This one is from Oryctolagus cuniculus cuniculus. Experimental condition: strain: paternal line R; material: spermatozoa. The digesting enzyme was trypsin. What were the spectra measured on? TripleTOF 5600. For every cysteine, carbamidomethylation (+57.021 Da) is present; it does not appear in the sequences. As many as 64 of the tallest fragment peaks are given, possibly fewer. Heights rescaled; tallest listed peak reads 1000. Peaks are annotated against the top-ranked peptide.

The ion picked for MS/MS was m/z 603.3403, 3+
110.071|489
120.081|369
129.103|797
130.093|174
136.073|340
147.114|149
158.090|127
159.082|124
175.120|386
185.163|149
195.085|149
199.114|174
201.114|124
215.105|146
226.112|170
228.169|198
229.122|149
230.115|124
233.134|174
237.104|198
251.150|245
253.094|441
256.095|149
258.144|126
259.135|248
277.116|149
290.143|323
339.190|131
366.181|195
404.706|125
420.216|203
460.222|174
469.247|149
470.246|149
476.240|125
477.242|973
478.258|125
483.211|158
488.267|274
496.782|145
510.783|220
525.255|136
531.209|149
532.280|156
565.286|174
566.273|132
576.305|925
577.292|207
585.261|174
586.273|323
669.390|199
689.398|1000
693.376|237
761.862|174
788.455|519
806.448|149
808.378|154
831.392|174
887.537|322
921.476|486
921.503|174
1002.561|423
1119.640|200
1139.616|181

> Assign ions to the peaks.
175.12 y1+ | 420.22 y4+ | 477.24 y5+ | 576.31 y6+ | 689.40 y7+ | 788.46 y8+ | 887.54 y9+ | 1002.56 y10+ | 1139.62 y11+ | 229.12 b2+ | 669.39 b6+ | 806.45 b7+ | 921.48 b8+ | 510.78 b9++ | 158.09 y1-NH3+ | 259.14 y2-NH3+ | 460.22 y5-NH3+ | 215.11 internal DV | 251.15 internal IH | 253.09 internal HD | 110.07 imm(H)

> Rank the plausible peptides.
  LDKAQIHDVVLVGGSTR	0.99

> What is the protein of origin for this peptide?
Uncharacterized protein (G1TRC0), residues 326 to 342; number of other genes with the same peptide: 1.